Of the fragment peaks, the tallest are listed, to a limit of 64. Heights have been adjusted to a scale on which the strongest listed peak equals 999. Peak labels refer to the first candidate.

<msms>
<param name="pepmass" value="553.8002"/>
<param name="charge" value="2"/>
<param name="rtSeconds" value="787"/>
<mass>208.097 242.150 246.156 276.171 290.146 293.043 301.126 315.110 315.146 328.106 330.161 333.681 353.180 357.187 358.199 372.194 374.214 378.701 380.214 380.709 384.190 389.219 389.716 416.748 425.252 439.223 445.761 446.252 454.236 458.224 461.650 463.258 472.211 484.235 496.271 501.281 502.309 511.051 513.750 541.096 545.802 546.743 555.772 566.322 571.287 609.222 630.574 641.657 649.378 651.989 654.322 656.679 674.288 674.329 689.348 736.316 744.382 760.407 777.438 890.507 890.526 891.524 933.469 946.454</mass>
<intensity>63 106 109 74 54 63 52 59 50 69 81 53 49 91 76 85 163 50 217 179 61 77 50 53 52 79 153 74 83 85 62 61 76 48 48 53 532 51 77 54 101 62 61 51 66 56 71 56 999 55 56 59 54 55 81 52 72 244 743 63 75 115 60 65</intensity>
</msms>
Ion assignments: 246.156 [y2 +AR] | 374.214 [y3 +Q] | 502.309 [y4 +K] | 649.378 [y5 +F] | 777.438 [y6 +Q] | 389.219 [y6++] | 890.526 [y7 +I] | 445.761 [y7++] | 330.161 [b3 +SEI] | 458.224 [b4 +Q] | 357.187 [y3-NH3] | 760.407 [y6-NH3] | 380.709 [y6-NH3++] | 501.281 [y8-H2O++] | 242.150 [int IQ] | 276.171 [int FK]
Proposed peptides:
1. SEIQFKQAR | confident, 99%
Modified residues: none
Calculated monoisotopic mass: 1105.5880 Da
Mass error: -2.0 ppm
Explained intensity: 54%
Bond coverage: 6 of 8
Source protein: Late embryogenesis abundant protein At3g53040 (LOC101492177, A0A1S3E2A8)
Organism: Cicer arietinum
Termini: one end was not made by the enzyme
Stretches of unproven order: S1-E2, A8-R9

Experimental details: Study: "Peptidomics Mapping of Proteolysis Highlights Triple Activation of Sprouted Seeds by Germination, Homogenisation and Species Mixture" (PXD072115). Endogenous peptides loaded on EvoTips; EvoSep One 30 samples-per-day method on a C18 Endurance column (15 cm), 44 min gradient; timsTOF Pro positive mode with TIMS and PASEF data-dependent acquisition, m/z 100-1700. Run on timsTOF Pro.